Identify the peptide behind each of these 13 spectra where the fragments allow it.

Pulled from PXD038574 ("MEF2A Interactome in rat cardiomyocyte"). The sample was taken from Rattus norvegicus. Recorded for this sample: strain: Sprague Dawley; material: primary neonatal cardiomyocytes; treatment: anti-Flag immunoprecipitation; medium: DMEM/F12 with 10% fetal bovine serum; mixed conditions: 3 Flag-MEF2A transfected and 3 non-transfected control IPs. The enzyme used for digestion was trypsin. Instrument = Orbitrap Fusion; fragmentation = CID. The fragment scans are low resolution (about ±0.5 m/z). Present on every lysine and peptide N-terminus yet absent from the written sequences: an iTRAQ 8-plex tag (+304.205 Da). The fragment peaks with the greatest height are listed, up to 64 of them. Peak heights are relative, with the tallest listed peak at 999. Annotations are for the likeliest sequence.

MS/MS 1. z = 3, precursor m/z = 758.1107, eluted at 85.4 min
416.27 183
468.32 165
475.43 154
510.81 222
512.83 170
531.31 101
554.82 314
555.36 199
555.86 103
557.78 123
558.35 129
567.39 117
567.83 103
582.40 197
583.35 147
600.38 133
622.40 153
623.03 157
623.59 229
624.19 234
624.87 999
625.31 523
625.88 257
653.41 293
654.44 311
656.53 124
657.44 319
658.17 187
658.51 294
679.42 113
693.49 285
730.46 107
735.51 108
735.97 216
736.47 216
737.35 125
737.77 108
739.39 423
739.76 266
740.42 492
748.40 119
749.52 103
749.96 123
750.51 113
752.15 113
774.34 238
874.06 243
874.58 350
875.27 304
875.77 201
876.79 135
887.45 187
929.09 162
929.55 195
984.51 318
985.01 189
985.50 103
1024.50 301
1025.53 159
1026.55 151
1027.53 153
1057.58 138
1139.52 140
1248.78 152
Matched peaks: 416.27 [y3+ +QLR]; 531.31 [y4+ +D]; 774.34 [y6+ +NE]; 887.45 [y7+ +L]; 1024.50 [y8+ +H]; 1139.52 [y9+ +D]; 475.43 [b3++ +KVL]; 510.81 [b4++ +A]; 567.39 [b5++ +I]; 1248.78 [b6+ +D]; 624.87 [b6++]; 693.49 [b7++ +H]; 749.96 [b8++ +L]; 929.09 [b11++ +NED]; 512.83 [y8++ or y13+++]; 1025.53 [y8+ 13C]
Proposed sequence: KVLAIDHLNEDQLR
Conf.: confident, 99%
Not ruled out: n/a
Bonds covered: 8 of 13
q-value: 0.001

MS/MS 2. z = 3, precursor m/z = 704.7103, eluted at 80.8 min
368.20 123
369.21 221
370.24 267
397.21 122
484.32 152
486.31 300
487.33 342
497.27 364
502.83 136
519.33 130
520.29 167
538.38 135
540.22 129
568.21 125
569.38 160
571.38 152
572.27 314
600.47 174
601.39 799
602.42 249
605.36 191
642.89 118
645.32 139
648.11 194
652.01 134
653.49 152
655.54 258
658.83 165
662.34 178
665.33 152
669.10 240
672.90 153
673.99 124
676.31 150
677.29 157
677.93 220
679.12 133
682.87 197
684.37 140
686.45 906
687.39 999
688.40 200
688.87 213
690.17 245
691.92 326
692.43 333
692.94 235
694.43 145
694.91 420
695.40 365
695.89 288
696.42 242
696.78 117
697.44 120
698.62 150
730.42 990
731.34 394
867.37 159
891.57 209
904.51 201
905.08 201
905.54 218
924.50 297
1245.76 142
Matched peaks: 730.42 [y8+]; 867.37 [y9+ +H]; 924.50 [y10+ +G]; 519.33 [y11++ +L]; 891.57 [b7+]; 1245.76 [b11+]; 691.92 [b12++ +H]; 601.39 [b3-H2O+]; 520.29 [y6+ or b2+]; 602.42 [b3-H2O+ 13C]; 731.34 [y8+ 13C]
Proposed sequence: TNVSGGAIALGHPLGGSGSR
Conf.: fairly confident, 90%
Not ruled out: n/a
Bonds covered: 5 of 19
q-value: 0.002

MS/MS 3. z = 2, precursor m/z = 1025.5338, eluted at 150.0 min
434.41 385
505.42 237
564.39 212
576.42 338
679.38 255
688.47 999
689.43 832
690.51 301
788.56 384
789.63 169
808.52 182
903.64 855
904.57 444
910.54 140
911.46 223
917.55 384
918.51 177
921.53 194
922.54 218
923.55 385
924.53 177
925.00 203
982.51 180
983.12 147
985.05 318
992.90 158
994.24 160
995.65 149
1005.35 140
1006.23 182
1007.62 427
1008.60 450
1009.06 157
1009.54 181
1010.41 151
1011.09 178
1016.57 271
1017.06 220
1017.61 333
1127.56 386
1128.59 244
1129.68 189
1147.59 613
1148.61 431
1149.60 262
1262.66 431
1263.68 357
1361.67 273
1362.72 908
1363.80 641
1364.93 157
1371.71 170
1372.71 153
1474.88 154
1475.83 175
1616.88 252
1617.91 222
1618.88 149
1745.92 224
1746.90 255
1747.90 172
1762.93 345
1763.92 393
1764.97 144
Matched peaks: 688.47 [y6+]; 917.55 [y8+ +ND]; 1147.59 [y10+ +MV]; 1262.66 [y11+ +D]; 1361.67 [y12+ +V]; 1474.88 [y13+ +L]; 1616.88 [y15+ +AA]; 434.41 [b1+ +E]; 505.42 [b2+ +A]; 576.42 [b3+ +A]; 788.56 [b5+ +LV]; 903.64 [b6+ +D]; 1362.72 [b10+]; 1762.93 [b14+]; 1745.92 [b14-NH3+]; 1016.57 [y9+ or b7-H2O+]; 789.63 [b5+ 13C]; 904.57 [b6+ 13C]; 918.51 [y8+ 13C]; 1148.61 [y10+ 13C]; 1263.68 [y11+ 13C]; 1363.80 [b10+ 13C]; 1475.83 [y13+ 13C]; 1617.91 [y15+ 13C]; 1746.90 [b14-NH3+ 13C]; 1763.92 [b14+ 13C]
Proposed sequence: EAALVDMVNDGVEDLR
Conf.: confident, 99%
Not ruled out: n/a
Bonds covered: 9 of 15
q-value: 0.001

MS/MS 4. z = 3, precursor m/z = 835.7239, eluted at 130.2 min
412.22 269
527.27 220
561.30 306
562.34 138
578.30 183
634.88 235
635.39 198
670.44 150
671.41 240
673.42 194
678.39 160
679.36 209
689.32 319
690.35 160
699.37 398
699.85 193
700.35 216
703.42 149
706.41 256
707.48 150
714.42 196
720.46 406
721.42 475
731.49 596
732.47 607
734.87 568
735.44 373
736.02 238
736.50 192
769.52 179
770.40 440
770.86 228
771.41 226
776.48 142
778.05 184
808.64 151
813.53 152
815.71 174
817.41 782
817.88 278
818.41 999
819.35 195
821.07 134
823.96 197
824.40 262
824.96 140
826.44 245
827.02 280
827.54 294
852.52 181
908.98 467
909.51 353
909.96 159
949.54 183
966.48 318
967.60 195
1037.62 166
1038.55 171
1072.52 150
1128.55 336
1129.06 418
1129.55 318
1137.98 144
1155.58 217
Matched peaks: 561.30 [y5+]; 689.32 [y6+ +Q]; 852.52 [y7+ +Y]; 966.48 [y8+ +N]; 1037.62 [y9+ +A]; 1155.58 [b7+]; 699.37 [b9++ +LE]; 734.87 [b10++ +A]; 770.40 [b11++ +A]; 827.54 [b12++ +N]; 908.98 [b13++ +Y]; 671.41 [y6-H2O+]; 818.41 [b12-H2O++]; 1128.55 [b17-H2O++]; 562.34 [y5+ 13C]; 690.35 [y6+ 13C]; 967.60 [y8+ 13C]
Proposed sequence: EMEENFALEAANYQDTIGR
Conf.: fairly confident, 90%
Not ruled out: n/a
Bonds covered: 7 of 18
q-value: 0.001

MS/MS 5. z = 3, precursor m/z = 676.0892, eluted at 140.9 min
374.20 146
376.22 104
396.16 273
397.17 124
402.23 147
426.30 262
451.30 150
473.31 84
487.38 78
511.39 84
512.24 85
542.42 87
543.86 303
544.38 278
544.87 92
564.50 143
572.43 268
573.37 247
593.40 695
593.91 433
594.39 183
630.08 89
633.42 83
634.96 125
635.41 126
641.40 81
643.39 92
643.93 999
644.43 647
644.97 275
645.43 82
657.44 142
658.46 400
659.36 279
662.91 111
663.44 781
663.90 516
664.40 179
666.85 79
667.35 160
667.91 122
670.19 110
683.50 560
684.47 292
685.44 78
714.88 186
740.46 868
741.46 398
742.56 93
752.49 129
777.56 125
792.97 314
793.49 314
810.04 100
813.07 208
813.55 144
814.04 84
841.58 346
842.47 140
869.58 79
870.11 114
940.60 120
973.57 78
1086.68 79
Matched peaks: 402.23 [y3+ +LNR]; 473.31 [y4+ +A]; 683.50 [y6+ +PL]; 740.46 [y7+ +G]; 841.58 [y8+ +T]; 940.60 [y9+ +V]; 973.57 [b7+]; 487.38 [b7++]; 1086.68 [b8+ +L]; 543.86 [b8++]; 593.40 [b9++ +V]; 643.93 [b10++ +T]; 777.56 [b13++ +GPL]; 813.07 [b14++ +A]; 869.58 [b15++ +L]; 663.44 [b11-H2O++]; 684.47 [y6+ 13C]; 741.46 [y7+ 13C]; 842.47 [y8+ 13C]
Proposed sequence: QLGSGLLLVTGPLALNR
Conf.: fairly confident, 90%
Not ruled out: n/a
Bonds covered: 8 of 16
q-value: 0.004

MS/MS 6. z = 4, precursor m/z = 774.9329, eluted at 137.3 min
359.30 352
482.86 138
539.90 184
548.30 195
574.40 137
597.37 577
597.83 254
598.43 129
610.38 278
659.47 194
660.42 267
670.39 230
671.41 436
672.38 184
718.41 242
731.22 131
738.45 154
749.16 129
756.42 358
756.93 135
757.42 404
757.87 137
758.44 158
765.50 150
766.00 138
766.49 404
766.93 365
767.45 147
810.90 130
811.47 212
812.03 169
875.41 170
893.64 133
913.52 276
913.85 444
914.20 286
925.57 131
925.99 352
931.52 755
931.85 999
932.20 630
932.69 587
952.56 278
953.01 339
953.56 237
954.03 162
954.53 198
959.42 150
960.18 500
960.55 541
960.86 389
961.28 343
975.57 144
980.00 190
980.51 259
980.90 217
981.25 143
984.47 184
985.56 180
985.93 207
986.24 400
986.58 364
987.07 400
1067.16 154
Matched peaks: 359.30 [y3+ +LAR]; 738.45 [y10++]; 953.01 [y14++]; 1067.16 [y16++ +ND]; 482.86 [b3++ +NKL]; 539.90 [b4++ +N]; 597.37 [b5++ +D]; 718.41 [b7++ +LE]; 811.47 [b9++ +DA]; 931.85 [b11++ +LQ]; 913.85 [b16+++]
Proposed sequence: NKLNDLEDALQQAKEDLAR
Conf.: confident, 99%
Not ruled out: n/a
Bonds covered: 7 of 18
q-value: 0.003

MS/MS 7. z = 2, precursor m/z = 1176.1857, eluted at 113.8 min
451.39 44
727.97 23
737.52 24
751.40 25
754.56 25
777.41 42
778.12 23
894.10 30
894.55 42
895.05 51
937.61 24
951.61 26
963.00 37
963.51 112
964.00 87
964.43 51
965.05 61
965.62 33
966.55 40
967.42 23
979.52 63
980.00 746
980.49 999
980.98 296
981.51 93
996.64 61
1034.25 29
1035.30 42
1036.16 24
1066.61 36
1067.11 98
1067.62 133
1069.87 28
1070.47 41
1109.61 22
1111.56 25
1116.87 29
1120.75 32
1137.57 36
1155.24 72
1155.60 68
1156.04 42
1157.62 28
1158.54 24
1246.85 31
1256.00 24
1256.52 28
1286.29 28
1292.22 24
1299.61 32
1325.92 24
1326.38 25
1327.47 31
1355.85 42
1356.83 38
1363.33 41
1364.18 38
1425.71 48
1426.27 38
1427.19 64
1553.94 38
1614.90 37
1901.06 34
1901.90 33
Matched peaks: 451.39 [y1+ +K]; 996.64 [y6+]; 1614.90 [y12+]; 737.52 [b1+ +K]; 937.61 [b3+ +TV]; 1109.61 [b5+ +TA]; 1355.85 [b7+ +MD]; 1553.94 [b9+ +VV]; 1901.06 [b12+ +YAL]; 1356.83 [b7+ 13C]; 1901.90 [b12+ 13C]
Proposed sequence: KTVTAMDVVYALK
Conf.: fairly confident, 90%
Not ruled out: n/a
Bonds covered: 6 of 12
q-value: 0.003

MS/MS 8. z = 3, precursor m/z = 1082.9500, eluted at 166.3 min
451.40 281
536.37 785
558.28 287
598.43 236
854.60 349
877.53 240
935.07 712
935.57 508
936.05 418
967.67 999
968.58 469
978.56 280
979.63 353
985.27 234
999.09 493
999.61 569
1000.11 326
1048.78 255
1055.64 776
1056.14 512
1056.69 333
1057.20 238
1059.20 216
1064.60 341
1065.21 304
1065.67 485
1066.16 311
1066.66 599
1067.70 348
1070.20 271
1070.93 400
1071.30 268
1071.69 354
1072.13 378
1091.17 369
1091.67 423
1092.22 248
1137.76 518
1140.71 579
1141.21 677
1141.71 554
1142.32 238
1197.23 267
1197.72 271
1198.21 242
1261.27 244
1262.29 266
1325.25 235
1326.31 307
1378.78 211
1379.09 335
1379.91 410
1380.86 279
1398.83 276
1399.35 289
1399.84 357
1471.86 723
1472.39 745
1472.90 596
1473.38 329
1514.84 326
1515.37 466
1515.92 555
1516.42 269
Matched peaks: 451.40 [y1+ +K]; 598.43 [y2+ +F]; 854.60 [y4+ +QQ]; 967.67 [y5+ +L]; 1066.66 [y6+ +V]; 1137.76 [y7+ +A]; 1378.78 [y10+ +GAL]; 1379.91 [y19++]; 935.07 [b11++]; 999.09 [b13++ +GA]; 1055.64 [b14++ +L]; 1091.17 [b15++ +A]; 1140.71 [b16++ +V]; 1197.23 [b17++ +L]; 1261.27 [b18++ +Q]; 1325.25 [b19++ +Q]; 1398.83 [b20++ +F]; 1048.78 [y6-H2O+]; 877.53 [b10++ or y18+++]; 968.58 [y5+ 13C]; 1067.70 [y6+ 13C]
Proposed sequence: AIEALKEFNEDGALAVLQQFK
Conf.: confident, 99%
Not ruled out: n/a
Bonds covered: 10 of 20
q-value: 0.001

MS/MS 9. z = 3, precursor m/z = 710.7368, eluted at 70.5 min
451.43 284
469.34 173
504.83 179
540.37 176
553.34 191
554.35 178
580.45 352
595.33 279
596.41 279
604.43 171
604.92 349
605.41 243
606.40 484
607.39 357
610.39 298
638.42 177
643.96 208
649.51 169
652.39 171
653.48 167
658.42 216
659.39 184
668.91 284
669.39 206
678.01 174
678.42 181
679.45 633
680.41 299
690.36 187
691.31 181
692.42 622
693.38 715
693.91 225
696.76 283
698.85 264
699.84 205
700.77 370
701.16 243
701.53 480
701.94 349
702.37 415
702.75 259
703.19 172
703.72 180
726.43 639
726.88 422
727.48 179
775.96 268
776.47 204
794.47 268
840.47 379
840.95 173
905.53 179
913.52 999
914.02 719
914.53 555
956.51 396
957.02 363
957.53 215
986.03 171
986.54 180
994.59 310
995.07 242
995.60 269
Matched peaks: 451.43 [y1+ +K]; 580.45 [y2+ +E]; 679.45 [y3+ +V]; 794.47 [y4+ +D]; 469.34 [b3++ +AKE]; 540.37 [b5++ +AA]; 604.92 [b6++ +E]; 668.91 [b7++ +Q]; 726.43 [b8++ +D]; 775.96 [b9++ +V]; 840.47 [b10++ +E]; 680.41 [y3+ 13C]
Proposed sequence: AKEAAEQDVEK
Conf.: confident, 99%
Not ruled out: n/a
Bonds covered: 7 of 10
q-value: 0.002

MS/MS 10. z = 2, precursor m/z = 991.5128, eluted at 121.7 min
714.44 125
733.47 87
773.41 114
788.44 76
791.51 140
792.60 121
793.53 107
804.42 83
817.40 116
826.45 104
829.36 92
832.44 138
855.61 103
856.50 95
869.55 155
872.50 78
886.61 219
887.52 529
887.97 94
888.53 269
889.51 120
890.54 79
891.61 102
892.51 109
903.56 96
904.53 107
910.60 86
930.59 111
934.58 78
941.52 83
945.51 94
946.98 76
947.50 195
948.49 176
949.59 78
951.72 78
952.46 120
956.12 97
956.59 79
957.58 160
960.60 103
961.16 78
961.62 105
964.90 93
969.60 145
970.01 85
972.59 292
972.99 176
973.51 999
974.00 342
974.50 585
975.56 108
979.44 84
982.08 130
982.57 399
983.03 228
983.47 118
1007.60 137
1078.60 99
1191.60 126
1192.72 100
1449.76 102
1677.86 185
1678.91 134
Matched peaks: 1007.60 [y9+]; 1078.60 [y10+ +A]; 904.53 [b5+]; 886.61 [b5-H2O+]; 887.52 [b5-NH3+]; 957.58 [b6-H2O+]; 773.41 [b4-H2O+ or y7-H2O+]; 791.51 [b4+ or y7+]; 1191.60 [y11+ or b8+]; 982.57 [parent-H2O++]
Proposed sequence: TQEQLASEMAELTAR
Conf.: fairly confident, 90%
Not ruled out: n/a
Bonds covered: 2 of 14
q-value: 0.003

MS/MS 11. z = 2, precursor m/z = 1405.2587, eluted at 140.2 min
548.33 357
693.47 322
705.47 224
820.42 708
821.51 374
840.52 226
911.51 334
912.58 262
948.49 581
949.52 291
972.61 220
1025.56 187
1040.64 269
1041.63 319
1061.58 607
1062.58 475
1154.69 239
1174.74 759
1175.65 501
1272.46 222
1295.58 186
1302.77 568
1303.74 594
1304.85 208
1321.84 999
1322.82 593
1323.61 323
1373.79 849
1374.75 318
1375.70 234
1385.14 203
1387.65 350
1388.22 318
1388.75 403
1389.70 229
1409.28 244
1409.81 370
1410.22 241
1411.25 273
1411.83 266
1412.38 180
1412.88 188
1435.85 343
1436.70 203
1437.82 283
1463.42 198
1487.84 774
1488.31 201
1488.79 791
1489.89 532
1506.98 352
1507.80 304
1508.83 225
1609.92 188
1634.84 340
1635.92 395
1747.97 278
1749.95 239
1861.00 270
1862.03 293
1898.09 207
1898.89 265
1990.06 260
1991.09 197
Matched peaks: 693.47 [y4+]; 840.52 [y5+ +F]; 911.51 [y6+ +A]; 1040.64 [y7+ +E]; 1321.84 [y10+ +PAL]; 1435.85 [y11+ +N]; 1506.98 [y12+ +A]; 1634.84 [y13+ +Q]; 1747.97 [y14+ +I]; 1861.00 [y15+ +I]; 705.47 [b4+]; 820.42 [b5+ +D]; 948.49 [b6+ +Q]; 1061.58 [b7+ +I]; 1174.74 [b8+ +I]; 1302.77 [b9+ +Q]; 1373.79 [b10+ +A]; 1487.84 [b11+ +N]; 1898.09 [b15+]; 548.33 [a3+]; 821.51 [b5+ 13C]; 949.52 [b6+ 13C]; 1062.58 [b7+ 13C]; 1175.65 [b8+ 13C]; 1322.82 [y10+ 13C]; 1374.75 [b10+ 13C]; 1436.70 [y11+ 13C]; 1507.80 [y12+ 13C]; 1635.92 [y13+ 13C]; 1862.03 [y15+ 13C]; 1898.89 [b15+ 13C]
Proposed sequence: GTLEDQIIQANPALEAFGNAK picked at isotope +1
Conf.: fairly confident, 90%
Not ruled out: n/a
Bonds covered: 12 of 20

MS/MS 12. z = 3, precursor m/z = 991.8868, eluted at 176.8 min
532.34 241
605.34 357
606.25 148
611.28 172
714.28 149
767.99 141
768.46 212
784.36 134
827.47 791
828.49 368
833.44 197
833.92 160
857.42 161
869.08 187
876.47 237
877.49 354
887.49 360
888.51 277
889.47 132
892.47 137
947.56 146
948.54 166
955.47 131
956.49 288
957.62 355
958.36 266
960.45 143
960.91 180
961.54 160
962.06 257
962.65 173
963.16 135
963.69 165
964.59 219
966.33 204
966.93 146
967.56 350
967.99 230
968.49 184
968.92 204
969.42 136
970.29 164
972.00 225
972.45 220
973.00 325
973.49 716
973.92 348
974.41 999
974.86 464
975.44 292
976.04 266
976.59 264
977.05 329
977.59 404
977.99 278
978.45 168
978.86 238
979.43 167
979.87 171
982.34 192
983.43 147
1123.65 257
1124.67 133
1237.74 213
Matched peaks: 1123.65 [y7+]; 532.34 [b3+ +GAV]; 833.44 [b13++]; 974.41 [b16++ +ANP]; 767.99 [y11++ or b12-H2O++]; 869.08 [y13++ or b14++]; 1237.74 [y8+ or b9+]; 1124.67 [y7+ 13C]
Proposed sequence: GAVPYVQAFDSLLANPVAEYLK
Conf.: tentative, 55%
Not ruled out: something else (tentative, 45%)

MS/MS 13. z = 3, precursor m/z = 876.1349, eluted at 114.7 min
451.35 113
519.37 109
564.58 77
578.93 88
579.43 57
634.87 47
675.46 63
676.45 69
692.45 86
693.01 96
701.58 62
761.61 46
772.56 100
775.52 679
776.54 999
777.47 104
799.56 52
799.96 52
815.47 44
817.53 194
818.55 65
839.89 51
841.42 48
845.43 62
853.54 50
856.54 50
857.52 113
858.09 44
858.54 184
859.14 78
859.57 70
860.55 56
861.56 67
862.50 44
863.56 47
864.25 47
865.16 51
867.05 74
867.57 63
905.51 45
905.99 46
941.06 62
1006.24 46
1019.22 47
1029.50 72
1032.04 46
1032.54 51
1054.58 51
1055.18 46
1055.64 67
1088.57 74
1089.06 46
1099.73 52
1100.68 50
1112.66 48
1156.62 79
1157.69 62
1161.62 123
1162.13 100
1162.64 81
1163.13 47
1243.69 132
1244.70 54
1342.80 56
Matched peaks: 451.35 [y1+ +K]; 564.58 [y2+ +L]; 701.58 [y3+ +H]; 1099.73 [y6+ +PDW]; 1156.62 [y7+ +G]; 578.93 [y7++]; 692.45 [y9++ +VQ]; 905.51 [y13++]; 941.06 [y14++ +A]; 1054.58 [y16++ +IN]; 519.37 [b2+ +VD]; 817.53 [b5+ +INA]; 1029.50 [b7+ +PD]; 1243.69 [b9+ +VD]; 1342.80 [b10+ +V]; 1032.04 [b16++]; 1088.57 [b17++ +L]; 818.55 [b5+ 13C]; 1157.69 [y7+ 13C]; 1244.70 [b9+ 13C]
Proposed sequence: VDINAPDVDVQGPDWHLK
Conf.: confident, 99%
Not ruled out: n/a
Bonds covered: 11 of 17
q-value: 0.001